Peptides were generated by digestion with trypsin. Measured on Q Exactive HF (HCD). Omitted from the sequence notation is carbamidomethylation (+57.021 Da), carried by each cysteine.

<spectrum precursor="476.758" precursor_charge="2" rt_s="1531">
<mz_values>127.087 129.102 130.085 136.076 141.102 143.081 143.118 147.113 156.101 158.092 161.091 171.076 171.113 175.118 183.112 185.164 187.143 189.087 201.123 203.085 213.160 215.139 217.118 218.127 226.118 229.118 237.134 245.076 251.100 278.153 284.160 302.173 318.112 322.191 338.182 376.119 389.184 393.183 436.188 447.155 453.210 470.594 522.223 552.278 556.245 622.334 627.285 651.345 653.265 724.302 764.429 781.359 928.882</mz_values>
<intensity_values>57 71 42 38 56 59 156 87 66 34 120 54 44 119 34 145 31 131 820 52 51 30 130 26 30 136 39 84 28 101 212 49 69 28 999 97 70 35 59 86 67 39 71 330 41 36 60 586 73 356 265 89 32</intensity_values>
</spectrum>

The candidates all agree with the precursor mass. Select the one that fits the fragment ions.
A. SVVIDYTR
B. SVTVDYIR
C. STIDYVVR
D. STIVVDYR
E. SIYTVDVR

D, sequence STIVVDYR. Ion matches (b and y): 1 for A, 1 for B, 5 for C, 8 for D and 2 for E.

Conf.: almost certain, 99%
Peak assignments: y1 (175.118), y2 (338.182), y3 (453.210), y4 (552.278), y5 (651.345), y6 (764.429), b2 (189.087), b3 (302.173), y1-NH3 (158.092), b2-H2O (171.076), b3-H2O (284.160), a2 (161.091), IV-CO internal (185.164), TI-CO internal (187.143), IV internal (213.160), TI internal (215.139), Imm-Y (136.076)